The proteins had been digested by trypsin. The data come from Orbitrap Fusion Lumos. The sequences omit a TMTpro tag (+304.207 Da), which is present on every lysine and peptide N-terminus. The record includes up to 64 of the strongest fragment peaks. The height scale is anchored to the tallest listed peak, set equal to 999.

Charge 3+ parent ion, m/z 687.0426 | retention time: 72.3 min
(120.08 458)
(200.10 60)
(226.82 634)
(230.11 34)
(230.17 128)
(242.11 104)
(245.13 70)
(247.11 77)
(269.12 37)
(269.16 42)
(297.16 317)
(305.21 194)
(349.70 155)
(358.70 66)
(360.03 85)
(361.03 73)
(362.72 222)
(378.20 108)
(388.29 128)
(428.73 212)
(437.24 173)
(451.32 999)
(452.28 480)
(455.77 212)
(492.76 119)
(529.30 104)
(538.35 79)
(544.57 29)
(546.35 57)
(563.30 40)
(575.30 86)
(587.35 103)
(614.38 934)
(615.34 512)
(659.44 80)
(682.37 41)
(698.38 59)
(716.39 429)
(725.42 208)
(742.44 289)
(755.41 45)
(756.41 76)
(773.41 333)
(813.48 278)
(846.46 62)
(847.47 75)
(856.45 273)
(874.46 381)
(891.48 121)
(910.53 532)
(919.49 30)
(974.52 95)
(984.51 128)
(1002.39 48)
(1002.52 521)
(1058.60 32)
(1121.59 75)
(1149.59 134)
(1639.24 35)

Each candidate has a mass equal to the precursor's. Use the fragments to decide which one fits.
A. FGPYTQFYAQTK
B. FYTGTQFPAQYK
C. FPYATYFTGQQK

B, sequence FYTGTQFPAQYK. Count of matched b and y ions: 2 for A, 13 for B and 2 for C.

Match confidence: almost certain, 99%
Annotated peaks:
mz,ion
451.32,y1
614.38,y2
742.44,y3
813.48,y4
910.53,y5
455.77,y5++
529.30,y6++
452.28,b1
716.39,b3
773.41,b4
874.46,b5
1002.52,b6
1149.59,b7
725.42,y3-NH3
698.38,b3-H2O
755.41,b4-H2O
856.45,b5-H2O
984.51,b6-H2O
587.35,a2
974.52,a6
1121.59,a7
200.10,internal-AQ
230.11,internal-TQ
245.13,internal-FP
297.16,internal-PAQ
120.08,immonium F
305.21,tag ion